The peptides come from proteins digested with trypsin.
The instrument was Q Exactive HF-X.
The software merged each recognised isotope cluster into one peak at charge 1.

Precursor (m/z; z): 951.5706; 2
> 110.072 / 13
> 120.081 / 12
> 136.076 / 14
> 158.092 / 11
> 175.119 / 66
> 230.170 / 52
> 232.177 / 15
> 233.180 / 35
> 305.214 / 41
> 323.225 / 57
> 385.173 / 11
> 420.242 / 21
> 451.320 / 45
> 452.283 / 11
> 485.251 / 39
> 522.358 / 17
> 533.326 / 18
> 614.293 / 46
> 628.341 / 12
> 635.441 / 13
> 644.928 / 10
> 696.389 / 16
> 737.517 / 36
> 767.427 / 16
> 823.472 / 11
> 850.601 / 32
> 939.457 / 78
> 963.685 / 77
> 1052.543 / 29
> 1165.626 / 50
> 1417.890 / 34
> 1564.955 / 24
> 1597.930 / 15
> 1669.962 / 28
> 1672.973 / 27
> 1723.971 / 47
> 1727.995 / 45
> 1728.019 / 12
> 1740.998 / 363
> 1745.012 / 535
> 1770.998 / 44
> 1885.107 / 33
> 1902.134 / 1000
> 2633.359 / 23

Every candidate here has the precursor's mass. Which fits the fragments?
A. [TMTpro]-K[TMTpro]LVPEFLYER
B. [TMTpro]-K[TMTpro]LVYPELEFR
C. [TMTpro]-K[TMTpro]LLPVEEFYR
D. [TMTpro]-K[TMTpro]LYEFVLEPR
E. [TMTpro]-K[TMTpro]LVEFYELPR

Answer C: [TMTpro]-K[TMTpro]LLPVEEFYR. Tally of matched b and y ions: 6 for A, 6 for B, 13 for C, 6 for D and 6 for E.

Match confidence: confident
Ion assignments: 120.081: imm(F) | 136.076: imm(Y) | 158.092: y1-NH3 | 175.119: y1 | 305.214: whole tag | 485.251: y3 | 614.293: y4 | 644.928: b6(2+) | 737.517: b1 | 850.601: b2 | 939.457: y7 | 963.685: b3 | 1052.543: y8 | 1165.626: y9 | 1417.890: b7 | 1564.955: b8 | 1728.019: b9 | 1902.134: precursor